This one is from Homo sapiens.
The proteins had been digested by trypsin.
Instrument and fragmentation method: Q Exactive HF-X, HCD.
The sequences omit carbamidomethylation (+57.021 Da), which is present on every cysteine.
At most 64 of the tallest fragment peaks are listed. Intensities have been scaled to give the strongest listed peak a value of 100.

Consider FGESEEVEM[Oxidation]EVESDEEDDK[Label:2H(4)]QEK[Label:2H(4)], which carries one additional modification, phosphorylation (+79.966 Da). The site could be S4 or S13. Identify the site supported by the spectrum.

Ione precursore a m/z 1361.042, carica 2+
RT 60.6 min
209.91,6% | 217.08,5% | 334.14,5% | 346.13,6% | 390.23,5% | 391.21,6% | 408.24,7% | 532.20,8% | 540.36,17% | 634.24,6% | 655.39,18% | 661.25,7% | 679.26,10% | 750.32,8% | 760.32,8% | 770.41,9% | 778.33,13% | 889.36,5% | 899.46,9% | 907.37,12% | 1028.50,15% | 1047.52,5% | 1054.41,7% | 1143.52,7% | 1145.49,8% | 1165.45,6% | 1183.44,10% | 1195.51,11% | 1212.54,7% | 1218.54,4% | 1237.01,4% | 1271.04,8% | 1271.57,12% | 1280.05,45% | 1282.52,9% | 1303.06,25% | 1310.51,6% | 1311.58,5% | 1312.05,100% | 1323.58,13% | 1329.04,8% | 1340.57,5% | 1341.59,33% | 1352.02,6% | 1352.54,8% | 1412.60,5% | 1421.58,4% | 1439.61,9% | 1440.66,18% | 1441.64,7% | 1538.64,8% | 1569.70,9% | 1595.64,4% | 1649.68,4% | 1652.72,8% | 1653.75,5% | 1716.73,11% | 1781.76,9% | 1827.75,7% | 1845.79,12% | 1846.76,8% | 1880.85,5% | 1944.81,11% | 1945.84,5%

S13 is the modified position, so the peptide reads FGESEEVEM[Oxidation]EVES[Phospho]DEEDDK[Label:2H(4)]QEK[Label:2H(4)]. b6+ at 679.26, b7+ at 778.33 and b8+ at 907.37 will fit S13 but will not fit S4.

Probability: 0.99
Fragment annotation: 408.24: y3+, 540.36: y4+, 655.39: y5+, 770.41: y6+, 899.46: y7+, 1028.50: y8+, 1143.52: y9+, 1310.51: y10+, 1538.64: y12+, 334.14: b3+, 679.26: b6+, 778.33: b7+, 907.37: b8+, 1054.41: b9+, 1183.44: b10+, 1282.52: b11+, 390.23: y3-H2O+, 391.21: y3-NH3+, 1212.54: y10-H3PO4+, 1341.59: y11-H3PO4+, 1440.66: y12-H3PO4+, 1569.70: y13-H3PO4+, 1649.68: y13-H2O+, 1716.73: y14-H3PO4+, 1845.79: y15-H3PO4+, 1145.49: y19-H3PO4++, 532.20: b5-H2O+, 661.25: b6-H2O+, 760.32: b7-H2O+, 889.36: b8-H2O+, 1312.05: precursor-H3PO4++, 1329.04: precursor-CH4SO++, 1352.02: precursor-H2O++, 1352.54: precursor-NH3++, 217.08: int. ES, 346.13: int. ESE